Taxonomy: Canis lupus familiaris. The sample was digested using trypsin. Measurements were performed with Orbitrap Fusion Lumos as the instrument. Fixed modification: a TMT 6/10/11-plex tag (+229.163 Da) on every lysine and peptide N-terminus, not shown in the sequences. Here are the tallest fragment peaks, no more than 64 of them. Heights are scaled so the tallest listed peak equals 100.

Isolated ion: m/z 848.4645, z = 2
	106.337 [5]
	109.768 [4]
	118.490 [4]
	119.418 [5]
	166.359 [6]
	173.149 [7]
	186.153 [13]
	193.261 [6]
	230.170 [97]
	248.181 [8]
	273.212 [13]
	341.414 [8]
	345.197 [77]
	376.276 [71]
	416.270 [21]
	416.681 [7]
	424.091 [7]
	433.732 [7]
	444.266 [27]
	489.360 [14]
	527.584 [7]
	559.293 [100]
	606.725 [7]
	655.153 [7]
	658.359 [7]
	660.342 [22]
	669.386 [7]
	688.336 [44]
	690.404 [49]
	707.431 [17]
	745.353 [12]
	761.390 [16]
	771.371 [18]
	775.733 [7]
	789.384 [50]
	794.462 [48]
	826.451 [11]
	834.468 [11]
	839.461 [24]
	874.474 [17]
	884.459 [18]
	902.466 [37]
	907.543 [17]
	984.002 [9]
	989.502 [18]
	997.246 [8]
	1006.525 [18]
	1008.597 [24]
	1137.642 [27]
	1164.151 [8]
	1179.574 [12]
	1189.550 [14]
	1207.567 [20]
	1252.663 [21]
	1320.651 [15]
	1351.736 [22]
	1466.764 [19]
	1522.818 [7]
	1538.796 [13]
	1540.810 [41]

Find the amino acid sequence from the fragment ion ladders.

Precursor m/z = 848.4645, charge = 2+, neutral mass = 1694.914 Da.

y ladder (C-terminus first), start = water + proton (19.018):
y1 376.276: +357.258 = K(+229.16)
y2 489.360: +113.084 = L/I
y? 707.431: +218.071 = tentatively A + M(+15.99), or M + S, order unknown
y? 794.462: +87.031 = S
y? 907.543: +113.081 = L/I
y? 1008.597: +101.054 = T
y? 1137.642: +129.045 = E
y? 1252.663: +115.021 = D
y? 1351.736: +99.073 = V
Mass difference, last y ion to MH+: 344.19 = D with the terminal +229.16

The b-ion series, read from the N-terminus, with a start of 1.007 (one proton):
b1 345.197: +344.190 = D with the terminal +229.16
b2 444.266: +99.069 = V
b3 559.293: +115.027 = D
b4 688.336: +129.043 = E
b5 789.384: +101.048 = T
b6 902.466: +113.082 = L/I
b7 989.502: +87.036 = S
b? 1207.567: +218.065 = tentatively A + M(+15.99), or M + S, order unknown
b? 1320.651: +113.084 = L/I
MH+ - H2O - last b ion: 357.26 = K(+229.16)

That gives DVDETLS<gap 218.065>LK; these steps do not settle the rest. Mass does not tell L from I, so L stands for either.

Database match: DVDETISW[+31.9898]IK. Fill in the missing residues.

218.065 Da is W[+31.9898], whose residues add up to 218.069.
Calculated mass 1694.913 Da; observed 1694.914 Da.

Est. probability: 0.90
Labelled peaks: 230.170: whole tag; 345.197: b1; 376.276: y1; 416.270: a2; 444.266: b2; 489.360: y2; 559.293: b3; 660.342: a4; 688.336: b4; 690.404: y3-NH3; 707.431: y3; 761.390: a5; 771.371: b5-H2O; 789.384: b5; 794.462: y4; 839.461: parent-H2O(2+); 874.474: a6; 884.459: b6-H2O; 902.466: b6; 907.543: y5; 989.502: b7; 1008.597: y6; 1137.642: y7; 1179.574: a8; 1189.550: b8-H2O; 1207.567: b8; 1252.663: y8; 1320.651: b9; 1351.736: y9